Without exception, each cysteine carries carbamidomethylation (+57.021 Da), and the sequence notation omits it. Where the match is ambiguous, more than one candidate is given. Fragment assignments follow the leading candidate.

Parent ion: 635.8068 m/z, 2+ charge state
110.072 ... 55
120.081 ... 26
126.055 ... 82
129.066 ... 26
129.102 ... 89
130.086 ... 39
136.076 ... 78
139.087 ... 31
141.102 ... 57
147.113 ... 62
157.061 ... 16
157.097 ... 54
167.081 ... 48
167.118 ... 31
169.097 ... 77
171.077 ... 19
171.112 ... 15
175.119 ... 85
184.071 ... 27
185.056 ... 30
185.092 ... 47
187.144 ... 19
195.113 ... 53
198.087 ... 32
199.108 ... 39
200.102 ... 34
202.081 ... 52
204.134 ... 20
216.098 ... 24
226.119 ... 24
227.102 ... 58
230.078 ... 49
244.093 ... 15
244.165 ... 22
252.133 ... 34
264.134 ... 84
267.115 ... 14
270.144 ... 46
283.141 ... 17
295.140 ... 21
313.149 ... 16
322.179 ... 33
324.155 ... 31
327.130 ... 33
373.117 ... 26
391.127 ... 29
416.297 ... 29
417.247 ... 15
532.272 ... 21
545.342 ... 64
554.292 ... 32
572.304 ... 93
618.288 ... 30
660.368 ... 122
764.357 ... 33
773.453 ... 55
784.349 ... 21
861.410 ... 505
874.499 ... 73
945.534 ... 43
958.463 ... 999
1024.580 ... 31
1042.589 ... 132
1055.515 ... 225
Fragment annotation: b2 at 129.066; immonium Y at 136.076; int(PA-CO) at 141.102; int(SP-CO) at 157.097; int(SP-H2O) at 167.081; int(PP-CO) at 167.118; int(PA) at 169.097; y1 at 175.119; int(SP) at 185.092; int(PP) at 195.113; b3-H2O at 198.087; int(PE-CO) at 199.108; b3 at 216.098; int(PE) at 227.102; b4-H2O at 295.140; b4 at 313.149; int(PPE) at 324.155; b7-H2O at 618.288; y6 at 764.357; y7 at 861.410; y8 at 958.463; y9 at 1055.515
Rank 1: AGSPPPEPAYER 0.99
Modifications: none | Theoretical neutral mass: 1269.5990 Da | Error: +0.1 ppm | Explained intensity: 59% | Bond coverage: 6 of 11 | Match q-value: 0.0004

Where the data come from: Organisms in this study: Spodoptera frugiperda and Trichoplusia ni. The sample: strain: Sf21; material: cells; extract: tryptic peptides, high pH reversed-phase prefractionated; method: MaxQuant Andromeda peak list, HCD FTMS. Digest: trypsin. Where isotope peaks gave a fragment's charge, it was converted to its singly charged m/z.